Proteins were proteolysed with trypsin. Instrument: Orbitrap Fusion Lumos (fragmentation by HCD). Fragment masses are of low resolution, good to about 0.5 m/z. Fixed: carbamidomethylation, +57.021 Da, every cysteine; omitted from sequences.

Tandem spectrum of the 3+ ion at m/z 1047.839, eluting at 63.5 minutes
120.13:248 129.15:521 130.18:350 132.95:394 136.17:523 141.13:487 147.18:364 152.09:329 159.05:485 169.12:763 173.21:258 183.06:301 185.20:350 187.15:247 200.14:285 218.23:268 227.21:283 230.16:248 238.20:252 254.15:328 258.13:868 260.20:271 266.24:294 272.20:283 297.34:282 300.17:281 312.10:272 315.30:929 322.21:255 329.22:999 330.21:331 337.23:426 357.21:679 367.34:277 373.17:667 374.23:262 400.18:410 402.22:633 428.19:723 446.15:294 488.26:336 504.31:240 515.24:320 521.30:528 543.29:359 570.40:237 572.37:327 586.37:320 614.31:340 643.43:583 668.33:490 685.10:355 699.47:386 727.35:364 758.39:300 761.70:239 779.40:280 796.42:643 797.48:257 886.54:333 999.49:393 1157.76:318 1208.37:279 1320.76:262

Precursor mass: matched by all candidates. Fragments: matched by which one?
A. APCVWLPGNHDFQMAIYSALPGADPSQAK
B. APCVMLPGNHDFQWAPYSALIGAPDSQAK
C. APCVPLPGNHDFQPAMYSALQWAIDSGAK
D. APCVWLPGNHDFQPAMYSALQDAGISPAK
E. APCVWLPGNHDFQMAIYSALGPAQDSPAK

D

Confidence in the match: 0.99
Peak assignments: b3 = 329.22, y3 = 315.30, b2 = 169.12, b4 = 428.19, y4 = 402.22, y7 = 643.43, imm(Y) = 136.17, y1-18 = 129.15, a2 = 141.13, imm(W) = 159.05, y10 = 999.49, y1 = 147.18, b6 = 727.35, b5 = 614.31, y9 = 886.54, y6 = 572.37, y5 = 515.24, y12 = 1157.76, y8 = 758.39, y2-18 = 200.14, y23^2+ = 1208.37, b3-17 = 312.10, y2 = 218.23, y13 = 1320.76, y7^2+ = 322.21, imm(F) = 120.13, y15^2+ or b13^2+ = 761.70